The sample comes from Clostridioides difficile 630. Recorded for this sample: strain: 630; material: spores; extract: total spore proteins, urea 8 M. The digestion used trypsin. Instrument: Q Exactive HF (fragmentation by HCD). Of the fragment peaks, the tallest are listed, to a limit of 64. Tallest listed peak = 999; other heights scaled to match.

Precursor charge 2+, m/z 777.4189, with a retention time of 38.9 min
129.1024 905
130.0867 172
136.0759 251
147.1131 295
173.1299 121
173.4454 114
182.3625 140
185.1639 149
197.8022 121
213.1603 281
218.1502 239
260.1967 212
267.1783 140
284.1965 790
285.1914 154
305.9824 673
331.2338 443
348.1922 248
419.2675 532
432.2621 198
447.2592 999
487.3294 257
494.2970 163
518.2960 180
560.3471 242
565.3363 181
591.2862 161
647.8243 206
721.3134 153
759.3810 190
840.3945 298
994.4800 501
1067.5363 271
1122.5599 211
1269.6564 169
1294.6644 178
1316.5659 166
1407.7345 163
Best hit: KGVFKDYNDNLIK
Estimated confidence: very high, 99%
Alternative assignments: nothing close
Modifications: none
Formula: C71H112N18O21
Calculated monoisotopic mass: 1552.8249 Da
Error: -1.1 ppm
Matched intensity: 43%
Bonds covered: 7 of 12
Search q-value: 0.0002
Protein: 37-kD nucleoid-associated bacterial protein (CD630_10610, Q18AR5)
Order not fixed by the main ion series: K1-V3, D6-D9
Fragment annotation:
129.1024 905 y1-H2O
130.0867 172 y1-NH3
136.0759 251 imm. Y
147.1131 295 y1
173.1299 121 ?
173.4454 114 ?
182.3625 140 ?
185.1639 149 ?
197.8022 121 ?
213.1603 281 ?
218.1502 239 ?
260.1967 212 y2
267.1783 140 b3-H2O
284.1965 790 ?
285.1914 154 b3
305.9824 673 ?
331.2338 443 ?
348.1922 248 ?
419.2675 532 ?
432.2621 198 b4
447.2592 999 ?
487.3294 257 y4
494.2970 163 ?
518.2960 180 ?
560.3471 242 b5
565.3363 181 ?
591.2862 161 b10++
647.8243 206 b11++
721.3134 153 ?
759.3810 190 ?
840.3945 298 ?
994.4800 501 y8
1067.5363 271 b9
1122.5599 211 y9
1269.6564 169 y10
1294.6644 178 b11
1316.5659 166 ?
1407.7345 163 b12